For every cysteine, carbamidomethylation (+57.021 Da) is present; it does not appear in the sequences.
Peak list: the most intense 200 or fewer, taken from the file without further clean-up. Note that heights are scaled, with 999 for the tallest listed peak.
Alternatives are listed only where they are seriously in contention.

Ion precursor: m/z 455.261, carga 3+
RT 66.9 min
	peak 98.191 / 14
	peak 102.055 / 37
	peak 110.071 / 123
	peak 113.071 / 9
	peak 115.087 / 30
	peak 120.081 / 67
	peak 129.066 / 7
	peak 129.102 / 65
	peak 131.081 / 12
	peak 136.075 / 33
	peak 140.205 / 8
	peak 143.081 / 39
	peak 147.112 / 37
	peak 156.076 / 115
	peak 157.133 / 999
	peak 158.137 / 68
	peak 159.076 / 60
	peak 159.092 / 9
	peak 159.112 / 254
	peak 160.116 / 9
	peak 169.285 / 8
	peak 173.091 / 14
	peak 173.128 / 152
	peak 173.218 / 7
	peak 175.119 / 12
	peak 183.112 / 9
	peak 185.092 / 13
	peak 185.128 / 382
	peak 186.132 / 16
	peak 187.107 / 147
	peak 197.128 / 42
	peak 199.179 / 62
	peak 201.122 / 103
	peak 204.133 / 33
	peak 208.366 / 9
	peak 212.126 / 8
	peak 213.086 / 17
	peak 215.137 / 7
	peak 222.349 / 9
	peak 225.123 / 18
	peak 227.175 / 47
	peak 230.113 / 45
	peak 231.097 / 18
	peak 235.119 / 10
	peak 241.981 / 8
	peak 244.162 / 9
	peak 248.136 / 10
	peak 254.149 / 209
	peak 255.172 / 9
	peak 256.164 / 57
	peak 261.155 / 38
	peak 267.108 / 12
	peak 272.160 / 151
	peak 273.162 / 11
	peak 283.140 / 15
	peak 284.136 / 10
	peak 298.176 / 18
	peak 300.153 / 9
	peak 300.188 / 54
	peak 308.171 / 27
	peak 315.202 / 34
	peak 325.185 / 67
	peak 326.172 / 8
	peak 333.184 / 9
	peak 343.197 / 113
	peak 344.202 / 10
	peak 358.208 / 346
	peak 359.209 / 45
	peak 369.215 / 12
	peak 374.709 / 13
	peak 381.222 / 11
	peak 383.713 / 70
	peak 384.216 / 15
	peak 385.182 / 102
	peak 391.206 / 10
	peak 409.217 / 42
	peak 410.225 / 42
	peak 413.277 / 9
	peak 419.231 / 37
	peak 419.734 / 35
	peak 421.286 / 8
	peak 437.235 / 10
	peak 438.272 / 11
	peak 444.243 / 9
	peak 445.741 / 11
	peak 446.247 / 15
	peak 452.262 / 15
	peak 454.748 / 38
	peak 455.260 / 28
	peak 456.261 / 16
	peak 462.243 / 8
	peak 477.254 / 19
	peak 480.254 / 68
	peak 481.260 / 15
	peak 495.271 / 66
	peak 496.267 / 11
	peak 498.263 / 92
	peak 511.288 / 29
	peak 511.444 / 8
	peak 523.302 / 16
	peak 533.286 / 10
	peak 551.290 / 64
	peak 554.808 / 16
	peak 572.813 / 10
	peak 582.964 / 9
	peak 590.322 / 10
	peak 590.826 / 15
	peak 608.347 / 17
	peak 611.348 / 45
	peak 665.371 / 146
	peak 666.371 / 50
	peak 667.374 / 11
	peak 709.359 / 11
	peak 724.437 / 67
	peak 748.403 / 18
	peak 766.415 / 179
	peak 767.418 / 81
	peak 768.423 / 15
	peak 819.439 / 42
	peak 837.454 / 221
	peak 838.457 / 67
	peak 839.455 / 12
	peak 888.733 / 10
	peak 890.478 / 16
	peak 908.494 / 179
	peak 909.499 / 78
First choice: AIASLAATGLHPGGK (firm, 99%)
Chemical formula: C60H102N18O18
Calculated monoisotopic mass: 1362.7619 Da
Backbone bonds with an ion: 13 of 14
Protein: Pumilio homolog 3 (PUM3, Q15397)
Protein's organism: Homo sapiens
Precursor neutral mass: 1362.761 Da
Order taken from the database: A1-I2
Fragment matches:
mz,ion
147.112,y1
204.133,y2
261.155,y3
131.081,y3 2+
358.208,y4
495.271,y5
248.136,y5 2+
608.347,y6
665.371,y7
766.415,y8
383.713,y8 2+
837.454,y9
419.231,y9 2+
908.494,y10
511.288,y11 2+
554.808,y12 2+
590.322,y13 2+
185.128,b2
256.164,b3
343.197,b4
129.102,y1-H2O
187.107,y2-NH3
748.403,y8-H2O
374.709,y8-H2O 2+
819.439,y9-H2O
890.478,y10-H2O
445.741,y10-H2O 2+
325.185,b4-H2O
438.272,b5-H2O
157.133,a2
315.202,a4
455.260,prec 3+
115.087,internal AA-CO
143.081,internal AA
159.076,internal AS
173.091,internal AT
173.128,internal SL-CO
183.112,internal SL-H2O
201.122,internal SL
230.113,internal ATG
235.119,internal HP
254.149,internal IAS-H2O
272.160,internal IAS
308.171,internal GLH
409.217,internal TGLH
110.071,immonium H
158.137,a2 M+1
186.132,b2 M+1
273.162,internal IAS M+1
344.202,b4 M+1
359.209,y4 M+1
384.216,y8 2+ M+1
419.734,y9 2+ M+1
590.826,y13 2+ M+1
666.371,y7 M+1
667.374,y7 M+2
767.418,y8 M+1
768.423,y8 M+2
838.457,y9 M+1
839.455,y9 M+2
909.499,y10 M+1

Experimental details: Taxon: Homo sapiens. Conditions of this sample: material: cultured cells; medium: RPMI 1640 with 10% fetal calf serum. Fragmentation mode: HCD.